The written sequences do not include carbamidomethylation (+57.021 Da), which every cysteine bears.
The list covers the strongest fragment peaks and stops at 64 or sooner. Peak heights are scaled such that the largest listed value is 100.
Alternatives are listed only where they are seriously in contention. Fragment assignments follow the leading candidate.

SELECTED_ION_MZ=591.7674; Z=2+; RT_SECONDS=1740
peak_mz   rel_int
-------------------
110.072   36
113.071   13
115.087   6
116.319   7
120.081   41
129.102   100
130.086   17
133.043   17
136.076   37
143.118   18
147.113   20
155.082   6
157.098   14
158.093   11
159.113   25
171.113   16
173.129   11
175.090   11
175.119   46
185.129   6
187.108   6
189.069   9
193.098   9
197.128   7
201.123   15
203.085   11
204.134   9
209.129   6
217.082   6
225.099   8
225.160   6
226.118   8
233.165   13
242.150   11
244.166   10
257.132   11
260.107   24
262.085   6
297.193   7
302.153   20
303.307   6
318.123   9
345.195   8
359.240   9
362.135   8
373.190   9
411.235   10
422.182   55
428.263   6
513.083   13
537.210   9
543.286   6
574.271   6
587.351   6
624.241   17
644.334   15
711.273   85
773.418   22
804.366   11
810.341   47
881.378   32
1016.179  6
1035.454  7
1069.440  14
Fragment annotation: 175.119 is y(1)+ +R; 422.182 is y(3)+ +SC; 537.210 is y(4)+ +D; 624.241 is y(5)+ +S; 711.273 is y(6)+ +S; 810.341 is y(7)+ +V; 881.378 is y(8)+ +A; 1069.440 is y(10)+ +GM; 171.113 is b(2)+ +LG; 302.153 is b(3)+ +M; 373.190 is b(4)+ +A; 158.093 is y(1)-NH3+; 318.123 is y(2)-NH3+; 143.118 is a(2)+; 345.195 is a(4)+; 260.107 is internal GMA; 133.043 is C(cam) immonium
Candidate peptides:
#1 LGMAVSSDSCR | 99%
Chemical formula: C45H79N15O18S2
Monoisotopic mass: 1181.5169 Da
From protein: COMM domain-containing protein 6 (Commd6, Q3V4B5)
Position in protein: 28-38
Taxon: Mus musculus
Observed mass: 1181.520 Da
Stretches of unproven order: S9-C10

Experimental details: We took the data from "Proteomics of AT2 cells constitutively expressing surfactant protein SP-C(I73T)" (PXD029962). The material is from Mus musculus. Recorded for this sample: strain: C57BL/6J; material: isolated lung alveolar type 2 cells; genotype: Sftpc I73T knock-in (I73T/CreERT). Protein digestion was performed with trypsin. Acquisition: HCD on Q Exactive HF.